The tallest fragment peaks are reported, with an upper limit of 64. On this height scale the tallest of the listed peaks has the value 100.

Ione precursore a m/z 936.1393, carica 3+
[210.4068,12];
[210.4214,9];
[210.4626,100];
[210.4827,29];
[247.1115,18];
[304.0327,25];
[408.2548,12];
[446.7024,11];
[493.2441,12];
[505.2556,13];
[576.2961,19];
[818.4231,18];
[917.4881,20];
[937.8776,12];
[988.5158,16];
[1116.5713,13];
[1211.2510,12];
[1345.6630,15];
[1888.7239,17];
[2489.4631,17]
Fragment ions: 247.1115 b2 | 505.2556 y4 | 576.2961 y5 | 818.4231 y7 | 917.4881 y8 | 988.5158 y9 | 1116.5713 b10 | 1345.6630 y13
Putative peptide: VM[+15.9949]ILATDGLWDVMSAAQAVEIAMQAR - 85%
PTMs: oxidation on M2; Mass error: +3.5 ppm; Matched intensity: 33%; Backbone bonds with an ion: 8 of 25; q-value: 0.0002; Observed mass: 2805.396 Da

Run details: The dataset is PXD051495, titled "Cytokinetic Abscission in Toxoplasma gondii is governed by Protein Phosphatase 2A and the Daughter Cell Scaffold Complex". The sample material stems from Toxoplasma gondii. Digestion: trypsin. The instrument used was Q Exactive HF.